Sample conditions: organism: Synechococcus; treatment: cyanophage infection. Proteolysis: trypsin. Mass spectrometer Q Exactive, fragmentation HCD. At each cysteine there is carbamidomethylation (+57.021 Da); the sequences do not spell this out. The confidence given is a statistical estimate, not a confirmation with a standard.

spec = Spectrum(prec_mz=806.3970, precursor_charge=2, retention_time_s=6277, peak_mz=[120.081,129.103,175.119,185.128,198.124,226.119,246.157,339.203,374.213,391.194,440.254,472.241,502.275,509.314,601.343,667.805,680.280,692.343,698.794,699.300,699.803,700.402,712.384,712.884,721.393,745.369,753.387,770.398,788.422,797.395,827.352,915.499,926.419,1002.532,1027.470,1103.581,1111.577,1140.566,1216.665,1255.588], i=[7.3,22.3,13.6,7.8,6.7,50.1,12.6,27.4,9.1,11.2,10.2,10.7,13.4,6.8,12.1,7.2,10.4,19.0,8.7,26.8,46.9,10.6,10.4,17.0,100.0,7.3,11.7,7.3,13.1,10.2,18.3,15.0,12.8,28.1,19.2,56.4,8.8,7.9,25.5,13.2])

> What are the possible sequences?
{"VEKDLTVFSSN(deam)SER": 0.95}

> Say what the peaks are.
- 339.203: b3-H2O
- 1027.470: y9
- 692.343: y12^2
- 827.352: y7
- 175.119: y1
- 1255.588: y11
- 926.419: y8
- 391.194: y3
- 472.241: b4
- 680.280: y6
- 797.395: precursor-H2O^2
- 1140.566: y10
- 120.081: imm F

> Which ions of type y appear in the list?
y1, y3, y6, y7, y8, y9, y10, y11 and y12.

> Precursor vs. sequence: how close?
Taking 806.3967 as the calculated m/z, the error equals +0.4 ppm.